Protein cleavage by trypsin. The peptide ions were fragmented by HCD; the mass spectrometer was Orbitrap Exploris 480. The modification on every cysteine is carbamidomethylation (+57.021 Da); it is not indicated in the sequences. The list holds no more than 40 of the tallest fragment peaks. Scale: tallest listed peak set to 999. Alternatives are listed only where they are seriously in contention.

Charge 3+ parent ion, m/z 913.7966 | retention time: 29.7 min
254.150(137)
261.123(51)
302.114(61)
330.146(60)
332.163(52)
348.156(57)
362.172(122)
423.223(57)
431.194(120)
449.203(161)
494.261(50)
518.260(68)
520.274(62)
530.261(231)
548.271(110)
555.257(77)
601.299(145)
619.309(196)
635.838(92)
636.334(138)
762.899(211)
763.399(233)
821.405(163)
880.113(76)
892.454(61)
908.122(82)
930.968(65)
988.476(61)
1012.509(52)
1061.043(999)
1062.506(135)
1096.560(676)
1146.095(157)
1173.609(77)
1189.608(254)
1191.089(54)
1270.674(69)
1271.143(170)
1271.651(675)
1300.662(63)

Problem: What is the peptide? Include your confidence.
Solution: TPYSVAPYGVDRYPPALAPTEAFEK (0.99)

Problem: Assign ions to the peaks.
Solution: 423.223 (y3), 494.261 (y4), 821.405 (y7), 892.454 (y8), 1173.609 (y11), 1270.674 (y12), 635.838 (y12(2+)), 930.968 (y17(2+)), 1012.509 (y18(2+)), 1061.043 (y19(2+)), 1096.560 (y20(2+)), 1146.095 (y21(2+)), 1189.608 (y22(2+)), 1271.143 (y23(2+)), 880.113 (y24(3+)), 362.172 (b3), 449.203 (b4), 548.271 (b5), 619.309 (b6), 431.194 (b4-18), 530.261 (b5-18), 601.299 (b6-18), 520.274 (a5), 908.122 (precursor-17(3+)), 261.123 (int. PY), 330.146 (int. PYS-18), 332.163 (int. APY), 348.156 (int. PYS), 518.260 (int. PYSVA), 636.334 (y12(2+) M+1)